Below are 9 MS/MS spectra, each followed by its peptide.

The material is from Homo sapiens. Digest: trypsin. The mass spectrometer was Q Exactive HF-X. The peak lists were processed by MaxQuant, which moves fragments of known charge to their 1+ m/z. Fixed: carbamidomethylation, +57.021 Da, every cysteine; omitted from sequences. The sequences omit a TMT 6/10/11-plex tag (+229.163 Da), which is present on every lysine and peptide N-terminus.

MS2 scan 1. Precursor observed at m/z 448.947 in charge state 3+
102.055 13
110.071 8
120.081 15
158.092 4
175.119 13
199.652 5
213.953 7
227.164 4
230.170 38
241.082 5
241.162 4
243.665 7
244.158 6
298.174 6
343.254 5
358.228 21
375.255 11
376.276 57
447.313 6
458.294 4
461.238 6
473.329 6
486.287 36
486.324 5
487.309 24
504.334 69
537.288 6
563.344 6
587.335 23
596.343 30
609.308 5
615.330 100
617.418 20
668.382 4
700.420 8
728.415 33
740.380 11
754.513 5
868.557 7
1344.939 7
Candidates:
* QQELIQK - 0.99
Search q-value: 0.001
Protein's organism: Homo sapiens
Stretches of unproven order: none
Matched peaks:
102.055 → imm E
230.170 → intact tag
244.158 → y2-NH3^2
358.228 → b1
376.276 → y1
458.294 → a2
486.287 → b2
486.324 → y2-H2O
487.309 → y2-NH3
504.334 → y2
587.335 → a3
615.330 → b3
617.418 → y3
700.420 → a4
728.415 → b4

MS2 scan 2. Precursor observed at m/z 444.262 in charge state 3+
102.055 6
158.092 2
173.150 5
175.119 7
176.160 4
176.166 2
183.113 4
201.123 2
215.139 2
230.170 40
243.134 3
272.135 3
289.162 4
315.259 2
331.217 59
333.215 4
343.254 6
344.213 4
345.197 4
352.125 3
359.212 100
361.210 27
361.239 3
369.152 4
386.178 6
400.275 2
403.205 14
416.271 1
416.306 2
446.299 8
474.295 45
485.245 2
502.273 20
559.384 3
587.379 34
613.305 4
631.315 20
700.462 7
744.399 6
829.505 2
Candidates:
* MILLEVNNR - 0.99
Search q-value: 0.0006
Protein's organism: Homo sapiens
Stretches of unproven order: none
Matched peaks:
102.055 → imm E
158.092 → y1-NH3
175.119 → y1
215.139 → internal LE-CO
230.170 → intact tag
243.134 → internal LE
272.135 → y2-NH3
289.162 → y2
333.215 → a1
361.210 → b1
386.178 → y3-NH3
403.205 → y3
446.299 → a2
474.295 → b2
485.245 → y4-NH3
502.273 → y4
559.384 → a3
587.379 → b3
613.305 → y5-H2O
631.315 → y5
700.462 → b4
744.399 → y6
829.505 → b5

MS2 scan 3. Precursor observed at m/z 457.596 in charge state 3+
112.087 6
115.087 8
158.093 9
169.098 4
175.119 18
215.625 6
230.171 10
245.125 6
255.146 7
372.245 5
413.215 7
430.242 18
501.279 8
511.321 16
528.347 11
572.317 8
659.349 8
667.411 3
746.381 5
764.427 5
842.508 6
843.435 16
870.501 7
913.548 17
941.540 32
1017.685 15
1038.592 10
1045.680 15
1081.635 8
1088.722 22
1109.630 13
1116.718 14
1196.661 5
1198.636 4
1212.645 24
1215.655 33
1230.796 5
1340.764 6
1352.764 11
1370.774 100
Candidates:
* AARPSSAAPASR - 0.99
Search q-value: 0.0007
Protein's organism: Homo sapiens
Stretches of unproven order: A1-A2
Matched peaks:
112.087 → imm R-NH3
158.093 → y1-NH3
175.119 → y1
215.625 → y4^2
230.171 → intact tag
245.125 → y2-NH3
372.245 → b2
413.215 → y4-NH3
430.242 → y4
501.279 → y5
511.321 → b3-NH3
528.347 → b3
572.317 → y6
659.349 → y7
746.381 → y8
842.508 → a7
843.435 → y9
870.501 → b7
913.548 → a8
941.540 → b8
1038.592 → b9
1081.635 → a10
1109.630 → b10
1196.661 → b11
1370.774 → parent

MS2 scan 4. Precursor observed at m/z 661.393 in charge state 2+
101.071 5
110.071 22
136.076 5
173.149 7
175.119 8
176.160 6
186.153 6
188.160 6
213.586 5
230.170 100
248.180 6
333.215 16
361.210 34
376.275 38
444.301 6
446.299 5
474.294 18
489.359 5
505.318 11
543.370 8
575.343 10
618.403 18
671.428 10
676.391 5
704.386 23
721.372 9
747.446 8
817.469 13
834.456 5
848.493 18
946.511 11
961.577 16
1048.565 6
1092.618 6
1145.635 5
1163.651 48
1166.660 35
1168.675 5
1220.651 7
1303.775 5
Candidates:
* MLTELEK - 0.99
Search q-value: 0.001
Protein's organism: Homo sapiens
Stretches of unproven order: none
Matched peaks:
230.170 → intact tag
333.215 → a1
361.210 → b1
376.275 → y1
446.299 → a2
474.294 → b2
505.318 → y2
575.343 → b3
618.403 → y3
676.391 → a4
704.386 → b4
747.446 → y4
817.469 → b5
848.493 → y5
946.511 → b6
961.577 → y6

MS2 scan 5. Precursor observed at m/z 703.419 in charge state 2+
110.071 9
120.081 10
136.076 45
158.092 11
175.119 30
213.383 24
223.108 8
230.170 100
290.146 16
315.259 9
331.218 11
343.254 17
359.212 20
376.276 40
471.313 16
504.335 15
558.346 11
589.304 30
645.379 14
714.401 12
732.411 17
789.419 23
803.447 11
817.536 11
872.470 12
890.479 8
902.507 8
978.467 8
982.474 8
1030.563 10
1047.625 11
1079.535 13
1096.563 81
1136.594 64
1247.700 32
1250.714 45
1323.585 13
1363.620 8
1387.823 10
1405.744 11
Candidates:
* ETELSLQK - 0.99
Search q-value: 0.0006
Protein's organism: Homo sapiens
Stretches of unproven order: T2-E3, L4-S5
Matched peaks:
230.170 → intact tag
331.218 → a1
359.212 → b1
376.276 → y1
504.335 → y2
589.304 → b3
789.419 → b5
817.536 → y5
902.507 → b6
1030.563 → b7
1047.625 → y7

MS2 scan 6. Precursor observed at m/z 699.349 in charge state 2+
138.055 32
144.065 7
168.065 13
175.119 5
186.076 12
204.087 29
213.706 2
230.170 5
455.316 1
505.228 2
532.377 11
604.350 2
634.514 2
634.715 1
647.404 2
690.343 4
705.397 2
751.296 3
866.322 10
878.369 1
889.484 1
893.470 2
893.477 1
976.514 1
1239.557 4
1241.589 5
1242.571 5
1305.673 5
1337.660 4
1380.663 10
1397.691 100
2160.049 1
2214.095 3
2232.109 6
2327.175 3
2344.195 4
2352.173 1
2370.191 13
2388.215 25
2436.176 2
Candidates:
* CDMDDKR - 0.90
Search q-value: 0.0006
Protein's organism: Homo sapiens
Stretches of unproven order: C1-D2, M3-D4
Matched peaks:
175.119 → y1
230.170 → intact tag
505.228 → b2
532.377 → y2
647.404 → y3
690.343 → parent-H2O^2
751.296 → b4
866.322 → b5
893.470 → y5
1397.691 → parent

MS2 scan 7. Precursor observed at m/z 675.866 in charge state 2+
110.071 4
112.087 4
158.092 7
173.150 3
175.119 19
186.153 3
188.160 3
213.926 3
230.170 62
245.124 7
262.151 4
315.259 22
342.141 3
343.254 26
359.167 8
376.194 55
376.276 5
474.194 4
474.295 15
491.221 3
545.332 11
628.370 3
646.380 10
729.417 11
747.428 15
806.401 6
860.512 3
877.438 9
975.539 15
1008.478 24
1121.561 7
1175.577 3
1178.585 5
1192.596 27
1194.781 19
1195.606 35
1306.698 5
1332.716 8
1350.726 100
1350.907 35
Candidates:
* IMATTIDNSR - 0.99
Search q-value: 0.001
Protein's organism: Homo sapiens
Stretches of unproven order: none
Matched peaks:
112.087 → imm R-NH3
158.092 → y1-NH3
175.119 → y1
230.170 → intact tag
245.124 → y2-NH3
262.151 → y2
315.259 → a1
343.254 → b1
359.167 → y3-NH3
376.194 → y3
474.194 → y4-NH3
474.295 → b2
491.221 → y4
545.332 → b3
628.370 → b4-H2O
646.380 → b4
729.417 → b5-H2O
747.428 → b5
806.401 → y7
860.512 → b6
877.438 → y8
975.539 → b7
1008.478 → y9
1350.726 → parent

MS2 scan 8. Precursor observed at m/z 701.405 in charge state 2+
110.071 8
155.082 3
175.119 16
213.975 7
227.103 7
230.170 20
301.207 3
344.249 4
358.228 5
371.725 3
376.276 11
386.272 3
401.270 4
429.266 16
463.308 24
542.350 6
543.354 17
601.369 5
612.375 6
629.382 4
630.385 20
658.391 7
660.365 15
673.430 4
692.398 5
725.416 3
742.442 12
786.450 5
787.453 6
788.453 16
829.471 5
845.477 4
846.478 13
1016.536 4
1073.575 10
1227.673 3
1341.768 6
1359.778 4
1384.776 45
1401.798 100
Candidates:
* RQLDSIVGER - 0.90
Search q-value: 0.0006
Stretches of unproven order: Q2-D4, I6-E9
Matched peaks:
175.119 → y1
230.170 → intact tag
386.272 → b1
660.365 → y6
692.398 → parent-H2O^2
725.416 → b4-NH3
742.442 → b4
829.471 → b5
1016.536 → y9
1227.673 → b9
1401.798 → parent

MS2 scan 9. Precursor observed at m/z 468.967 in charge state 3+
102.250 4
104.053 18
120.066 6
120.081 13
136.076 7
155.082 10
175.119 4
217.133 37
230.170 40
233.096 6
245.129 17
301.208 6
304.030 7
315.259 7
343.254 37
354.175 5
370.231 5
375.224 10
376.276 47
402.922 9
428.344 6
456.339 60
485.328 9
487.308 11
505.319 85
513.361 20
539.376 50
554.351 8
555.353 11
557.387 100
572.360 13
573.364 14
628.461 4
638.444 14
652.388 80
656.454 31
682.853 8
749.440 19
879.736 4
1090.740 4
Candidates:
* LLTVPFEK - 0.99
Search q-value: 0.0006
Protein's organism: Homo sapiens
Stretches of unproven order: none
Matched peaks:
120.081 → imm F
217.133 → internal PF-CO
230.170 → intact tag
245.129 → internal PF
315.259 → a1
343.254 → b1
375.224 → y4^2
376.276 → y1
428.344 → a2
456.339 → b2
487.308 → y2-H2O
505.319 → y2
539.376 → b3-H2O
557.387 → b3
628.461 → a4
638.444 → b4-H2O
652.388 → y3
656.454 → b4
749.440 → y4